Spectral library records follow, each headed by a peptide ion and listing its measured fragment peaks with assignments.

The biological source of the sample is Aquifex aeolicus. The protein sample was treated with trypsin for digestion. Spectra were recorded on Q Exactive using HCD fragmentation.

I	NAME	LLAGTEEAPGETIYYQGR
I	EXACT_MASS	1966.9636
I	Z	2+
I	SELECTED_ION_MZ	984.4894
m/e        Abundance  Annotation
================================
199.181    0.088      a2
212.103    0.019      internal AGT-18
227.175    0.098      b2
230.113    0.023      internal AGT
232.140    0.034      y2
257.122    0.020
270.109    0.021
284.122    0.018      internal PGE
298.213    0.026      b3
312.118    0.018      internal EEA-18
325.187    0.034
330.129    0.029      internal EEA
341.145    0.045
355.124    0.036
359.155    0.019      internal AGTE
360.198    0.054      y3
454.230    0.020
458.299    0.055
470.187    0.044
483.182    0.040
488.198    0.040
501.196    0.021
523.270    0.059
524.266    0.026
541.225    0.046
559.235    0.047
559.341    0.022
567.312    0.032      b6-18
582.250    0.025
583.266    0.026
585.324    0.024      b6
592.289    0.028      y10^2
600.260    0.034
601.282    0.042
627.299    0.018
627.807    0.023      y11^2
654.306    0.043
672.322    0.049
686.323    0.082      y5
696.356    0.031      b7-18
714.359    0.024      b7
757.408    0.018      a8
767.395    0.057      b8-18
785.404    0.046      b8
799.407    0.031      y6
900.456    0.064      y7
914.484    0.064
1011.500   0.018
1028.528   0.086
1086.515   0.052      y9
1127.602   0.051
1128.591   0.021
1166.551   0.029      y10-17
1183.574   1.000      y10
1254.612   0.258      y11
1365.649   0.024      y12-18
1369.727   0.103
1383.653   0.129      y12
1468.782   0.039
1512.702   0.101      y13
1613.738   0.043      y14
1670.764   0.060      y15
1741.802   0.049      y16
1742.796   0.064      y16 isotope
Assignment confidence: near certain, 99%

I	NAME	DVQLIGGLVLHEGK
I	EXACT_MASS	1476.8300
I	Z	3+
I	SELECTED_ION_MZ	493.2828
m/e        Abundance  Annotation
================================
159.077    0.079
169.096    0.118
173.128    0.104
175.118    0.177
183.113    0.189
185.164    0.077
187.107    0.809      a2
197.128    0.176
199.180    0.513
201.105    0.080
201.123    1.000
213.087    0.096
214.154    0.105
215.103    0.234      b2
215.139    0.121
216.099    0.064
224.139    0.070
225.123    0.074
227.175    0.135
228.133    0.283      internal IGG
229.118    0.388
233.164    0.170
235.118    0.137
242.150    0.082
244.093    0.078
249.123    0.132
251.148    0.074
260.196    0.075
261.159    0.105
277.118    0.090
333.176    0.080      y3
342.203    0.138
343.162    0.132      b3
369.202    0.179
373.281    0.071
391.161    0.144
421.219    0.279
455.209    0.076
455.263    0.193      y9^2
459.229    0.082
470.236    0.210      y4
482.285    0.162
511.803    0.080      y10^2
512.307    0.118
551.798    0.072
583.321    0.186      y5
607.394    0.406
613.307    0.084
623.371    0.070      y12-18^2
625.318    0.070
629.354    0.214      b12-17^2
642.344    0.099
682.384    0.164      y6
726.393    0.184
744.372    0.083
753.373    0.101
763.483    0.145
841.430    0.520
852.478    0.070
864.533    0.156
876.480    0.069
909.510    0.426      y9
935.570    0.116
1022.597   0.403      y10
Assignment confidence: near certain, 99%

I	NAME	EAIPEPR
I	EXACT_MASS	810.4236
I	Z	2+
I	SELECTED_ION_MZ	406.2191
m/e        Abundance  Annotation
================================
155.081    0.058
158.092    0.017      y1-17
159.076    0.021
169.134    0.162
173.092    0.150      a2
175.119    0.110      y1
183.077    0.103      b2-18
183.148    0.016      internal IP-28
185.092    0.028
185.165    0.071
188.037    0.023
191.117    0.016
195.075    0.016
197.128    0.072
199.108    0.061      internal PE-28
201.087    0.284      b2
201.123    0.017
203.102    0.020
205.064    0.015
211.144    0.015      internal IP
213.087    0.019
214.639    0.028
227.102    0.082      internal PE
246.157    0.064
249.637    0.349      y4^2
255.145    0.080      y2-17
268.165    0.055
269.162    0.022
269.662    0.037
272.172    0.612      y2
319.174    0.062
327.688    0.107
355.160    0.016
359.240    0.031
384.709    0.037
397.207    0.022
397.716    0.072
401.214    0.043      y3
416.262    0.196
440.261    0.020
441.265    0.022
455.212    0.026
472.241    0.024
486.260    0.053
498.267    1.000      y4
537.314    0.030
538.317    0.062
548.232    0.015
561.299    0.038
579.325    0.103
582.323    0.018
583.308    0.023
584.282    0.016
600.336    0.060
607.345    0.063
611.352    0.074      y5
637.345    0.036
647.300    0.031
654.366    0.034
666.310    0.017
676.326    0.066
682.381    0.031
699.404    0.016
775.393    0.147
Assignment confidence: near certain, 99%